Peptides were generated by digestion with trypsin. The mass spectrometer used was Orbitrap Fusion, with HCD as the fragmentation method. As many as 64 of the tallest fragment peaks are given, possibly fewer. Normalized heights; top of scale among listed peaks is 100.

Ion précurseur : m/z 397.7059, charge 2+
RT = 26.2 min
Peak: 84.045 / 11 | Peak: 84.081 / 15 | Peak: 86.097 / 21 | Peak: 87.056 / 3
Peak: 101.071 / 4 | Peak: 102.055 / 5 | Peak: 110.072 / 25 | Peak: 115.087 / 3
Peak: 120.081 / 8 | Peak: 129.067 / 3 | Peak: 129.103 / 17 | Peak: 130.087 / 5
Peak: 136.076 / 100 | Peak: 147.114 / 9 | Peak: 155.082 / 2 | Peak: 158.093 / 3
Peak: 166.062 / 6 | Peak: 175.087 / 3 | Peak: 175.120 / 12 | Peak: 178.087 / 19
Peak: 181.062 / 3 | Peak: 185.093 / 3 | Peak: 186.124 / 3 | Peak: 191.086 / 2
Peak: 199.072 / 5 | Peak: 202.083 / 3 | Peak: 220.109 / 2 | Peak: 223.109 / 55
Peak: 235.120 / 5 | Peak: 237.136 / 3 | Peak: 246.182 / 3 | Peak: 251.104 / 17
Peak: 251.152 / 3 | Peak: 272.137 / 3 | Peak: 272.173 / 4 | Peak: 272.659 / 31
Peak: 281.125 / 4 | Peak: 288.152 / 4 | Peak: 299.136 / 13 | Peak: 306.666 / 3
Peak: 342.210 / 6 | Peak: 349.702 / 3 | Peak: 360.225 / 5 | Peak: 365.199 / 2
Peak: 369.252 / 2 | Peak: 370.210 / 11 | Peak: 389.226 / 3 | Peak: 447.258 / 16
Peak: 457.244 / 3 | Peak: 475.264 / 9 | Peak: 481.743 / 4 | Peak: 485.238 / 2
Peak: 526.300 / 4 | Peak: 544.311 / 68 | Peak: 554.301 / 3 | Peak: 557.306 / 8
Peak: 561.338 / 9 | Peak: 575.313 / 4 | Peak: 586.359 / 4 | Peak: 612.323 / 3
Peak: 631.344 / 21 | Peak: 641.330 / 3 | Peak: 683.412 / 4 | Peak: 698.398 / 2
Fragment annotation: y1 +K = 147.11, y2 +V = 246.18, y3 +N = 360.23, y4 +S = 447.26, y5 +P = 544.31, y5^2+ = 272.66, y6 +S = 631.34, b2 +YS = 251.10, y1-18 = 129.10, y1-17 = 130.09, y5-18 = 526.30, a2 = 223.11, int SP = 185.09, int SN = 202.08, int PSN-18 = 281.13, int PSN = 299.14, K-17 immonium = 84.08, N immonium = 87.06, Y immonium = 136.08
ID: YSPSNVK, 99%
Modifications: none | Elemental formula: C35H55N9O12 | Calculated monoisotopic mass: 793.3970 Da | Precursor mass error: +0.3 ppm | Intensity explained: 61% | Backbone bonds with an ion: 6 of 6 | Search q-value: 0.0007 | Order not shown by the fragments: none